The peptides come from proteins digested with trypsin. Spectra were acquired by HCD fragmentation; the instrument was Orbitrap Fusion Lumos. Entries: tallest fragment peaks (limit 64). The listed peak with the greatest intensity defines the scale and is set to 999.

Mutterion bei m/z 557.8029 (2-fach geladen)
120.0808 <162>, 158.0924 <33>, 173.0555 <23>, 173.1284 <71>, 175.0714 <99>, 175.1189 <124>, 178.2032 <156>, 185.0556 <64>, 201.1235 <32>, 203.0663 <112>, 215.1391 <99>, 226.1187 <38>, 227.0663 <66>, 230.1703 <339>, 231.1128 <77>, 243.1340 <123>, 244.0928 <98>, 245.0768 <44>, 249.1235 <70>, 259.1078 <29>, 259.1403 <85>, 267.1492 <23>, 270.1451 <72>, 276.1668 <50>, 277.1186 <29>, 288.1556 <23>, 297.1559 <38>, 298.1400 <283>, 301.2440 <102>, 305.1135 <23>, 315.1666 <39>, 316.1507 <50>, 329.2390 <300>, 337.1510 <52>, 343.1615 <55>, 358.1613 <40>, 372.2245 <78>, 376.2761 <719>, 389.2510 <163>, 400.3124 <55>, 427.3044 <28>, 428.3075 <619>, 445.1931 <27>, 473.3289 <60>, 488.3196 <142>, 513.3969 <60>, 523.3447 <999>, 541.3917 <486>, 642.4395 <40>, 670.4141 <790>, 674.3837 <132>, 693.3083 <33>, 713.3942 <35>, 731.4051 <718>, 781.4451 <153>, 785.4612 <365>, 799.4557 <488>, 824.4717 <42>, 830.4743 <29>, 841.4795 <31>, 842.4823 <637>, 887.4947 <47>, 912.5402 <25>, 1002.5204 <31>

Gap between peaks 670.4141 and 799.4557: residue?
Between the peaks lies a gap of 129.0416, matching glutamate (E), for which the residue mass is 129.0426.

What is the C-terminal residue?
K, lysine.

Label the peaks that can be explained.
376.2761 (y1) | 523.3447 (y2) | 670.4141 (y3) | 799.4557 (y4) | 912.5402 (y5) | 203.0663 (b2) | 316.1507 (b3) | 445.1931 (b4) | 781.4451 (y4-H2O) | 185.0556 (b2-H2O) | 298.1400 (b3-H2O) | 175.0714 (a2) | 288.1556 (a3) | 120.0808 (imm F) | 230.1703 (whole tag)

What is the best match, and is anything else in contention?
DSIEFFK(+229.16) (high, 98%)